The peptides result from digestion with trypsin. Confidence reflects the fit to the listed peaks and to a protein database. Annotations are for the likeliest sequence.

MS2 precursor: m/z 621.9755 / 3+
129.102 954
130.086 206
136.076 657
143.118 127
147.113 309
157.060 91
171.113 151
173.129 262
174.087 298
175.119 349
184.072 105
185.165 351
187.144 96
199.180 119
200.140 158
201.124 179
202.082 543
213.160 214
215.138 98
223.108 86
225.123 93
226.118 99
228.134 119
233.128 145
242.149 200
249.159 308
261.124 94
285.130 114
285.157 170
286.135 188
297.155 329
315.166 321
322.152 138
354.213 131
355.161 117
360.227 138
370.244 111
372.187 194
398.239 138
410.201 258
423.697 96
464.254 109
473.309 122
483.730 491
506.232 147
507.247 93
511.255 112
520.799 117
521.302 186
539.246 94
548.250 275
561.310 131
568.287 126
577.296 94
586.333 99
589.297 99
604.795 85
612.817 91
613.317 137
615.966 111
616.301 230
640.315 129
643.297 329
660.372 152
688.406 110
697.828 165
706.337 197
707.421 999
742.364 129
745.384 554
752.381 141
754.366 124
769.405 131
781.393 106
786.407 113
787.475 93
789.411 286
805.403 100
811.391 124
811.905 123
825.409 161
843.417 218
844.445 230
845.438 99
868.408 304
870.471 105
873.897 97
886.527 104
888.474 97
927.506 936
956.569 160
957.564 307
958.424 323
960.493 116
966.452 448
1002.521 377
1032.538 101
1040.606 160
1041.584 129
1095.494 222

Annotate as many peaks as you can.
y1	175.119
y4	506.232
y5	643.297
y5(2+)	322.152
y6	742.364
y7	843.417
y8	958.424
y9	1095.494
y9(2+)	548.250
y10(2+)	604.795
y11(2+)	640.315
y12(2+)	697.828
y13(2+)	754.366
y14(2+)	811.391
y15(2+)	868.408
b9(2+)	511.255
y7-H2O	825.409
y9-H2O(2+)	539.246
b2-NH3	226.118
b7-NH3	752.381
b8-H2O	888.474
parent-H2O(3+)	615.966
parent-NH3(3+)	616.301

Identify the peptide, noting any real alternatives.
KNNLDAIHDTVHEMAR, probability 99%

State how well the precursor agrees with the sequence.
m/z calculated: 621.9759. Resulting error: -0.6 ppm.

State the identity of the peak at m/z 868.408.
You are looking at y15(2+) at m/z 868.408, which corresponds to the last 15 residues (NNLDAIHDTVHEMAR), charge 2+.